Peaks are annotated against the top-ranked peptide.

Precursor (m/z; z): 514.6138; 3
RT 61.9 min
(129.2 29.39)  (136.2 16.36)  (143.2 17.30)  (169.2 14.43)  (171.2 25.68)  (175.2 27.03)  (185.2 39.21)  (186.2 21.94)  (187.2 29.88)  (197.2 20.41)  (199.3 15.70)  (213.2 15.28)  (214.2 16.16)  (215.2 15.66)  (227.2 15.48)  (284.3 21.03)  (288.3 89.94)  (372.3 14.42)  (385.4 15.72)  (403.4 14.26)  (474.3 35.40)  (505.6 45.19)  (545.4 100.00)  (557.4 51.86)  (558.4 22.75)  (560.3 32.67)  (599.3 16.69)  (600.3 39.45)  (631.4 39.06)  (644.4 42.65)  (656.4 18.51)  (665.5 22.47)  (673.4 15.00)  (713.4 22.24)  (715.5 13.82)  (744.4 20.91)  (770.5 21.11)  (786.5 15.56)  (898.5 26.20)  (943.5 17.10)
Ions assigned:
  175.2 y1 +R
  288.3 y2 +L
  403.4 y3 +D
  474.3 y4 +A
  545.4 y5 +A
  644.4 y6 +V
  129.2 b2 +GA
  372.3 b4 +DK
  600.3 b6 +Q(+0.98)V
  713.4 b7 +I
  770.5 b8 +G
  898.5 b9 +Q
Interpretation: GADKQ(+0.98)VIGQVAADLR
Estimated probability: 85%
Could also be: GADKQVIGQ(+0.98)VAADLR (prob. 5%)
The fragments leave the site open.
Modifications: deamidation on Q5
Calculated mass: 1540.8209 Da
Mass error: -0.9 ppm
Explained intensity: 42%
Cleavages seen: 11 of 14
Precursor neutral mass: 1540.820 Da
Residues whose order the peaks leave open: G1-A2, D3-K4, Q5-V6

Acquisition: The sample: organism: Salmonella enterica serovar Typhimurium; material: cells; medium: M9CA medium with glucose. The enzyme used for digestion was trypsin. Acquisition was done on Orbitrap Fusion Lumos. Low-resolution MS/MS; allow 0.5 m/z on fragment masses.